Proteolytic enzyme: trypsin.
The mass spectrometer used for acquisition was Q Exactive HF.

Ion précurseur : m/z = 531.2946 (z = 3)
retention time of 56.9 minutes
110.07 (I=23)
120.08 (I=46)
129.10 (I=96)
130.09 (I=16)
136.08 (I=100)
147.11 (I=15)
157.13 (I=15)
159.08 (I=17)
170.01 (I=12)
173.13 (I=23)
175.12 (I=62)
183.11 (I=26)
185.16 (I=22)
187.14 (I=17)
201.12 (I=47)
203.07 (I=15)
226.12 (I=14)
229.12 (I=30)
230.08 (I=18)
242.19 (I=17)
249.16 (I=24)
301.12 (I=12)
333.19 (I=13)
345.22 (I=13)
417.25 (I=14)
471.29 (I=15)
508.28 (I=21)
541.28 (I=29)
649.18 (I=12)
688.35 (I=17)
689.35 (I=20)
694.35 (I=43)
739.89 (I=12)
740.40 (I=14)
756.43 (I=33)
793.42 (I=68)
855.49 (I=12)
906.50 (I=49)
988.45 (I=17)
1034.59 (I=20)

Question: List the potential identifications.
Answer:
1) LDSELKIVGEYGLR: 99%

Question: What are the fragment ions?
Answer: 175.12 (y1), 345.22 (y3), 508.28 (y4), 694.35 (y6), 793.42 (y7), 906.50 (y8), 1034.59 (y9), 739.89 (y13^2), 229.12 (b2), 201.12 (a2), 203.07 (int(DS)), 242.19 (int(LK)), 136.08 (immonium Y)

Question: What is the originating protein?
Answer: Uncharacterized protein (ASPBRDRAFT_37783, A0A1L9UUU8), residues 24 to 37.

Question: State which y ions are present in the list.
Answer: y1, y3, y4, y6, y7, y8, y9 and y13.

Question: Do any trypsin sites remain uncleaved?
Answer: 1 missed, following K6.